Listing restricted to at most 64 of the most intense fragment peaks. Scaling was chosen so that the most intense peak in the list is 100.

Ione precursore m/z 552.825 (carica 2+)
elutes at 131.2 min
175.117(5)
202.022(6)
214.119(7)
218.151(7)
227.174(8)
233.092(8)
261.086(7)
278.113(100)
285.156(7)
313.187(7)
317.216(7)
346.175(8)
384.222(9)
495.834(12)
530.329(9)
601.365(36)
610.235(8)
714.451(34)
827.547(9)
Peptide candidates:
1. YNILAAAAVAK (0.99)
Mods: none
Chemical formula: C51H85N13O14
Calculated monoisotopic mass: 1103.6339 Da
Share of listed intensity explained: 78%
Bonds covered: 6 of 10
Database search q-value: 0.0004
Neutral mass: 1103.635 Da
Ion assignments: 214.119 internal-AAA, 218.151 y2, 227.174 internal-IL, 261.086 b2-17, 278.113 b2, 285.156 internal-AAAA, 313.187 internal-AAAV, 317.216 y3, 530.329 y6, 601.365 y7, 714.451 y8

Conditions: Recorded for this sample: organism: Trichodesmium; material: colonies of mixed morphology; setting: open ocean surface, subtropical Atlantic; extract: SDS protein extract, tryptic digest. The proteins had been digested by trypsin. Data were collected on Q Exactive HF.